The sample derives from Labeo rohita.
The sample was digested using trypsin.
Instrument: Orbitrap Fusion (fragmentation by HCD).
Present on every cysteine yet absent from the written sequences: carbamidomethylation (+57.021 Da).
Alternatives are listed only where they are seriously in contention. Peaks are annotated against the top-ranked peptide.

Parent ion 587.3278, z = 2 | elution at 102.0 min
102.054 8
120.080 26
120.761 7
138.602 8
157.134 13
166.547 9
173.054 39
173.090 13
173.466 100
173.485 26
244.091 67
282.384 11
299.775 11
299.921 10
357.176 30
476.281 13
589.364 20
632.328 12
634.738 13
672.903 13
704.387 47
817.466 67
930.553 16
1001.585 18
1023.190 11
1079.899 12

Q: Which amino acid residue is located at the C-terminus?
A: Residue: arginine (R).

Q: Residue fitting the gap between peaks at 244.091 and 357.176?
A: With a residue mass of 113.084, leucine or isoleucine (L/I) matches the gap of 113.085.

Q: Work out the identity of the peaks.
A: y4 476.281; y5 589.364; y6 704.387; y7 817.466; y8 930.553; y9 1001.585; b1 173.054; b2 244.091; b3 357.176; imm E 102.054

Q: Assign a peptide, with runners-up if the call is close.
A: [+43.0058]-EAILDLITSR
Conf.: 0.90
Competing matches: none

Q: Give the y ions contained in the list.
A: y4, y5, y6, y7, y8 and y9.

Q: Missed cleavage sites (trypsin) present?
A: Zero.

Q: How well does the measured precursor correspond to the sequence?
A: Calculation gives m/z 587.3273, hence an error of +0.8 ppm.

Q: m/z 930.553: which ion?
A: m/z 930.553 represents y8, namely the last 8 residues (ILDLITSR), charge 1+.